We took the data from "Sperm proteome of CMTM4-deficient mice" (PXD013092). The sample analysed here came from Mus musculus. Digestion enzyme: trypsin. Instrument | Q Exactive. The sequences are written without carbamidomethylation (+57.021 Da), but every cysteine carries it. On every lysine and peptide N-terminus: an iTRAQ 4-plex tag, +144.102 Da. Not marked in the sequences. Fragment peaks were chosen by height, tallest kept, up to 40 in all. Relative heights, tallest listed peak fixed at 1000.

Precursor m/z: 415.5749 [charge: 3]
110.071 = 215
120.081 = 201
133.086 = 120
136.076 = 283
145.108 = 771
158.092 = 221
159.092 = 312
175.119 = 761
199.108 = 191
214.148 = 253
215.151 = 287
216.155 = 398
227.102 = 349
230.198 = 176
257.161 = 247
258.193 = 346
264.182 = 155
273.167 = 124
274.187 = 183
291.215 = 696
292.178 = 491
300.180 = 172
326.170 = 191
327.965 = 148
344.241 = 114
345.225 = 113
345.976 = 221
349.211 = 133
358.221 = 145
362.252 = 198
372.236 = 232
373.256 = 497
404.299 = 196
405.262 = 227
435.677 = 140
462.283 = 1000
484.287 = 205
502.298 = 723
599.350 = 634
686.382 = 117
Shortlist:
1) FIGPSPEVVR - almost certain
PTMs: only the fixed ones; Calculated monoisotopic mass: 1243.7047 Da; Mass error: -1.4 ppm; Bond coverage: 9 of 9; Observed mass: 1243.703 Da; Order taken from the database: none
Peak labels:
m/z 462.283: b3
m/z 145.108: tag ion
m/z 175.119: y1
m/z 502.298: y4
m/z 599.350: y5
m/z 373.256: y3
m/z 292.178: b1
m/z 227.102: internal PE
m/z 257.161: y2-17
m/z 405.262: b2
m/z 158.092: y1-17
m/z 484.287: y4-18
m/z 120.081: Imm-F
m/z 326.170: internal PEV
m/z 199.108: internal PE-28
m/z 274.187: y2
m/z 300.180: y5^2+
m/z 264.182: a1
m/z 686.382: y6